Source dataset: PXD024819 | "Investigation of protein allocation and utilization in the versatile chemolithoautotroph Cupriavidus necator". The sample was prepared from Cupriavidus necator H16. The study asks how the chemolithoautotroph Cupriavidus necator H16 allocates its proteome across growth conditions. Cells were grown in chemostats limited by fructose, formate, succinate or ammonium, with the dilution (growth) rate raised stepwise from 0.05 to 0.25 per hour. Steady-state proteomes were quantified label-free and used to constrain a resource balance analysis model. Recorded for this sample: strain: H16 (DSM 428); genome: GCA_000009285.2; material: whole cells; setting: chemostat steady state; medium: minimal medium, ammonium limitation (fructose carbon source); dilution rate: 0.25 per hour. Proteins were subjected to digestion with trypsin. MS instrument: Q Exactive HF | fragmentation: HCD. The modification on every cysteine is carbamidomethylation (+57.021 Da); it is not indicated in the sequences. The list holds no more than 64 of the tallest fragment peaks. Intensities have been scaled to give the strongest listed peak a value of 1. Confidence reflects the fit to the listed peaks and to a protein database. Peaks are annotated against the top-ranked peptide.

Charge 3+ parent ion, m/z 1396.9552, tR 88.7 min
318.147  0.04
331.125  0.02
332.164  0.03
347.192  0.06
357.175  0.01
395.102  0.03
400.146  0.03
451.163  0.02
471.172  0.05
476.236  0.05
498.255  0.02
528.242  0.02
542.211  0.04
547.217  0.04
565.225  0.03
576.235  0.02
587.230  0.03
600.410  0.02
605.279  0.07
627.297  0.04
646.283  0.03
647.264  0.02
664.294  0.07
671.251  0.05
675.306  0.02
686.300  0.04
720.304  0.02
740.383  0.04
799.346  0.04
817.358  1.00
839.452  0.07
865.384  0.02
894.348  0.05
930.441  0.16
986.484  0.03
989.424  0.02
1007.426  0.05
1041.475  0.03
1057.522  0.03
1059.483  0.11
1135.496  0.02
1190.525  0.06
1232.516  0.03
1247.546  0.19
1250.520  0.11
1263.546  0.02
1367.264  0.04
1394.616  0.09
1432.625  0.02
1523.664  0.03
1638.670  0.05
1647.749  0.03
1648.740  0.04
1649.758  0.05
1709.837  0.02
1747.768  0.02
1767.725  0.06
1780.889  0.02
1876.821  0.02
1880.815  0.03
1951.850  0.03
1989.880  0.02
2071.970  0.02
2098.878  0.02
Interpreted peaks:
817.358  y7
1247.546  y11
930.441  y8
1059.483  y9
1250.520  b12
1394.616  y12
664.294  b6
605.279  y5
347.192  y3
1190.525  y10
1767.725  y15
671.251  internal-PDEEAE
471.172  internal-PDEE
1007.426  b9
476.236  y4
894.348  b8
542.211  internal-PDEEA
547.217  b5-H2O
799.346  y7-H2O
565.225  b5
1880.815  y16
400.146  b4-H2O
1041.475  y9-H2O
646.283  b6-H2O
1523.664  y13
1951.850  y17
1232.516  b12-H2O
1135.496  b11
989.424  b9-H2O
1989.880  b19-H2O
1432.625  b14-H2O
1876.821  b18-H2O
331.125  b3
720.304  y6
1747.768  b17-H2O
647.264  b6-NH3
357.175  internal-DLGA
Interpretation: NESSFVN(deam)DLGADSLDTVELVMALEDEFGMEIPDEEAEK (very likely)
Mods: deamidation on N7
Formula: C178H274N40O72S2
Error: -0.3 ppm
Share of listed intensity explained: 77%
Backbone bonds with an ion: 21 of 37
Protein: Acyl carrier protein (acpP, Q0K8M2)